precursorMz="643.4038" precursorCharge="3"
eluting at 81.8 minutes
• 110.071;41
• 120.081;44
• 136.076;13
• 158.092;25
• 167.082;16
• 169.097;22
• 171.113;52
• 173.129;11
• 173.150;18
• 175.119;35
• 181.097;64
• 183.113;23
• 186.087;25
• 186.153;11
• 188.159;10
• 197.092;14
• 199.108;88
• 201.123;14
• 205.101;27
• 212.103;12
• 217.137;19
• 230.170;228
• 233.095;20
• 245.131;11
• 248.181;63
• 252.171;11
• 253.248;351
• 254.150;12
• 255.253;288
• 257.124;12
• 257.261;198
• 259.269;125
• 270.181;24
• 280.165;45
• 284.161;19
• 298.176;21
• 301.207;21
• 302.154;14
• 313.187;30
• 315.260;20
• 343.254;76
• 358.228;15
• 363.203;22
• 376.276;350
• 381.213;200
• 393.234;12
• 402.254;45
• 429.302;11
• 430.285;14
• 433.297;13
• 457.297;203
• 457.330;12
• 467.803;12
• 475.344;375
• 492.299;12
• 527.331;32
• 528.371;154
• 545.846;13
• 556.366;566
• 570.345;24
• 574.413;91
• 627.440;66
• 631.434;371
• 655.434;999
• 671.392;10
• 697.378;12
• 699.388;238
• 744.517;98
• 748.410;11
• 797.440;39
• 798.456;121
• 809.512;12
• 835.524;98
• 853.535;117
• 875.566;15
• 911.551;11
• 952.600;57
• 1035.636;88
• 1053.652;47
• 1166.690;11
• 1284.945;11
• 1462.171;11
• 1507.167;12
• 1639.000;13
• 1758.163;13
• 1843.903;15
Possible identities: {"[TMT6plex]-LNVVPTVTMLGVVK[TMT6plex]": "almost certain"}
PTMs: a TMT 6/10/11-plex tag on the N-terminus and a TMT 6/10/11-plex tag on K14
Molecular formula: C83[13C]8H160N18[15N]2O22S
Intensity explained: 66%
Bond coverage: 12 of 13
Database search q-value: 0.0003
Organism: Pisum sativum
Observed mass: 1927.190 Da
Order not shown by the fragments: P5-T6
Assignments: y1 at 376.276; y2 at 475.344; y3 at 574.413; y4 at 631.434; y5 at 744.517; y6 at 875.566; b1 at 343.254; b2 at 457.297; b3 at 556.366; b4 at 655.434; b6 at 853.535; b7 at 952.600; b8 at 1053.652; y2-H2O at 457.330; b6-H2O at 835.524; b8-H2O at 1035.636; b9-H2O at 1166.690; a1 at 315.260; a2 at 429.302; a3 at 528.371; a4 at 627.440; internal LG at 171.113; internal TV-CO at 173.129; internal PT-H2O at 181.097; internal TV-H2O at 183.113; internal PT at 199.108; internal TV at 201.123; internal TM-CO at 205.101; internal ML-CO at 217.137; internal TM at 233.095; internal ML at 245.131; internal LGV at 270.181; internal VPT-H2O at 280.165; internal VPT at 298.176; internal MLG at 302.154; internal NVV at 313.187; cleaved tag at 230.170

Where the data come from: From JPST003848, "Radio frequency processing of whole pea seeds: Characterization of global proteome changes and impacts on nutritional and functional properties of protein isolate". Species: Lathyrus oleraceus subsp. oleraceus. Sample conditions: material: seed protein isolate. The protein sample was treated with trypsin for digestion. Instrument for these spectra: Q Exactive.